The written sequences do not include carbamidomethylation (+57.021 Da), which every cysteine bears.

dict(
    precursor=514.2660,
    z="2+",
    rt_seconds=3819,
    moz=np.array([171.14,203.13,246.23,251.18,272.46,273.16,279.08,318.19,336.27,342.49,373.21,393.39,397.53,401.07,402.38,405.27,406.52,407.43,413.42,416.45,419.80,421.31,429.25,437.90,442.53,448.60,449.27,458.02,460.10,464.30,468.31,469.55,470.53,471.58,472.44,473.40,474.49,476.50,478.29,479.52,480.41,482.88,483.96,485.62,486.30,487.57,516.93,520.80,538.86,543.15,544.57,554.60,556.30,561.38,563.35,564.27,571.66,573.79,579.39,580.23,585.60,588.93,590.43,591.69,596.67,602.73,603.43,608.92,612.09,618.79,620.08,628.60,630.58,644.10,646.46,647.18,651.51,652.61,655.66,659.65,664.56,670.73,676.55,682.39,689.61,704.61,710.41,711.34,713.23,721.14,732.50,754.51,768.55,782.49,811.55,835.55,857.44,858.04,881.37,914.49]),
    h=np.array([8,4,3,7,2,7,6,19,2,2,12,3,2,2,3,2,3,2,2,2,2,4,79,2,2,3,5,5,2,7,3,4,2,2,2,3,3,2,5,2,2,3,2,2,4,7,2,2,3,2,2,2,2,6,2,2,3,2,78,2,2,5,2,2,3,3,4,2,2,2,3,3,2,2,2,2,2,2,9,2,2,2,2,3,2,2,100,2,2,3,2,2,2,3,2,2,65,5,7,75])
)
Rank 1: LGFMS(fo)AFVK
Confidence in the match: 90%
Modified residues: formylation on S5; Mass error: -3.3 ppm; Explained intensity: 66%; Bond coverage: 8 of 8; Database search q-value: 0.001; Observed mass: 1026.517 Da
Fragment annotation: b2 (171.14), y2 (246.23), b3 (318.19), y3 (393.39), y7++ (429.25), b4 (449.27), y4 (464.30), y5-H2O (561.38), y5 (579.39), y5 isotope (580.23), y6 (710.41), y6 isotope (711.34), b7 (782.49), y7 (857.44), b8 (881.37), y8 (914.49)

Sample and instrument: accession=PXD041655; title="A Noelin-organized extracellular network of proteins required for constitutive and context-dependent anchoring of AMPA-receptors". Organisms in this study: Mus musculus and Rattus norvegicus. Conditions of this sample: method: Orbitrap Elite, nanoLC-MS/MS, CID top-10, positive; genotype: wild type; treatment: affinity purification with anti-GluA1-4 antibody mix. Proteolysis was carried out with trypsin. The spectra were recorded with CID fragmentation. The fragment scans are low resolution (about ±0.5 m/z).